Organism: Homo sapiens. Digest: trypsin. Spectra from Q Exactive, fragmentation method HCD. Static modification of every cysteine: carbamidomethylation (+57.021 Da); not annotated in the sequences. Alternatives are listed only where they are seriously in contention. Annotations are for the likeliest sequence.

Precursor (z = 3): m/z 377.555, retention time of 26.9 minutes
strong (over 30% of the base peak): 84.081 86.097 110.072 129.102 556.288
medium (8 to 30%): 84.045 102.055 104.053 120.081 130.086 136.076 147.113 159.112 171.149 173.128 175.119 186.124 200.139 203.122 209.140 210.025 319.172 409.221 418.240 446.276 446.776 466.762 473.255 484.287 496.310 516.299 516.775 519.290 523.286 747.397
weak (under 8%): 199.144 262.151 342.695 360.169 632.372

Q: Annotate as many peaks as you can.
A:
y1 175.119
y3 319.172
y4 418.240
y5 519.290
y6 632.372
y7 747.397
y9^2 466.762
y10^2 516.299
b2 199.144
a2 171.149
imm K-NH3 84.081
imm L/I 86.097

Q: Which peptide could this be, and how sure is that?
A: VVGKDLTVSGR, confident

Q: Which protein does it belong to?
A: EKC/KEOPS complex subunit LAGE3 (LAGE3, Q14657), residues 92 to 102.

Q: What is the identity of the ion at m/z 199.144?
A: At m/z 199.144: b2, corresponding to the first 2 residues (VV), charge 1+.

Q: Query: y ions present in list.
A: y1, y3, y4, y5, y6, y7, y9 and y10.

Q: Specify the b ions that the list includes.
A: b2.